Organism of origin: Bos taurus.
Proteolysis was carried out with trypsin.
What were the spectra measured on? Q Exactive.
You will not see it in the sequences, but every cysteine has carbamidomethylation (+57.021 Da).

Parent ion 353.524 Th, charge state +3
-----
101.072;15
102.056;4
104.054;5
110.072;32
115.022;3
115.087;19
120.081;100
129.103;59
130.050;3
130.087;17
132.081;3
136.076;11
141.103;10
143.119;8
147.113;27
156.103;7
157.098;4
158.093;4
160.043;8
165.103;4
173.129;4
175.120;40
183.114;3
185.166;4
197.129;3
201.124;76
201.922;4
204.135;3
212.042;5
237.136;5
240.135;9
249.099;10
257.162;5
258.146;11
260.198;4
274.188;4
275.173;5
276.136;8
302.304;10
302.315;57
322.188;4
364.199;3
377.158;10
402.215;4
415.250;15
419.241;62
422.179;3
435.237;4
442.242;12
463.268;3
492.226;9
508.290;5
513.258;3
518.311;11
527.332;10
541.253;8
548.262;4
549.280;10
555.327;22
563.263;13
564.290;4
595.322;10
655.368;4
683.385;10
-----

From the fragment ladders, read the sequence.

With m/z 353.524 and charge 3+, the precursor has a neutral mass of 1057.550 Da.

The y ladder begins at 19.018 (water plus a proton) and is read from the C-terminus:
y1 175.120: +156.102 = R
y2 322.188: +147.068 = F
y3 419.241: +97.053 = P
y4 518.311: +99.070 = V
y5 655.368: +137.057 = H
Last y -> MH+ (whole peptide): 403.19 = residues left unassigned

b ladder (N-terminus first), start = proton (1.007):
b2 276.136: +275.129 = a gap that may be F + Q, or K + M(+15.99) (this step gives no order)
b4 541.253: +265.117 = a gap that may be H + Q (this step gives no order)

Given the precursor mass, the b ion at 276.136 and the y ion at 655.368 break bonds that are 128.06 apart: Q

That gives (275.129 Da)QHVPFR; these steps do not settle the rest.

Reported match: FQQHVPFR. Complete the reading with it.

FQ accounts for the 275.129 gap (calc. 275.127).
The peptide's calculated mass is 1057.546 Da.

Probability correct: 0.99
Peaks accounted for: immonium Q at 101.072, immonium H at 110.072, immonium F at 120.081, y1-NH3 at 158.093, y1 at 175.120, b2 at 276.136, y2 at 322.188, y3-NH3 at 402.215, y3 at 419.241, a4 at 513.258, y4 at 518.311, b4 at 541.253, y5 at 655.368